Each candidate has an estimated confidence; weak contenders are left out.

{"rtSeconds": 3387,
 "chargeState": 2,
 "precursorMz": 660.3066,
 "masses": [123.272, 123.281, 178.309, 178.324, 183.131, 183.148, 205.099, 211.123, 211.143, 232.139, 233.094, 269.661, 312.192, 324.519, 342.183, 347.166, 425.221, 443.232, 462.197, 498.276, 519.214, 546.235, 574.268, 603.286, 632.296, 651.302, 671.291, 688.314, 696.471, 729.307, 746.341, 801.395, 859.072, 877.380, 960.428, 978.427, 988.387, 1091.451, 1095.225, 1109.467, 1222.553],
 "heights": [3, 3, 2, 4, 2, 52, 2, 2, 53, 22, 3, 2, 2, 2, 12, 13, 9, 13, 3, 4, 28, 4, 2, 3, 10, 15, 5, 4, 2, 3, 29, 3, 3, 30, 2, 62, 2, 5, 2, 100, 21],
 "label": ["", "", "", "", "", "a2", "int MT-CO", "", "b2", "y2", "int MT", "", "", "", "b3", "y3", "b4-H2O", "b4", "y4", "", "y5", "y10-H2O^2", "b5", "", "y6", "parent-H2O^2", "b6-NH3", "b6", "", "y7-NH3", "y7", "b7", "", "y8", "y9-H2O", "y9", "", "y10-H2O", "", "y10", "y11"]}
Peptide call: PLMTMNIGDDGR [very strong]
Calculated monoisotopic mass: 1318.6010 Da | Mass error: -1.7 ppm | Protein match: Pentafunctional AROM polypeptide (FGENESH: predicted gene_5.443, A0A0K3CEP5)

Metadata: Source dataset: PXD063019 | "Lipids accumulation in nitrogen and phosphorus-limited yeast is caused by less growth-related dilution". The study's record names Yarrowia lipolytica and Rhodotorula toruloides. Sample conditions: strain: IFO0880; material: cells; method: label-free data-dependent acquisition, Orbitrap Fusion Lumos. enzyme=trypsin. The technique used to fragment the peptides was HCD.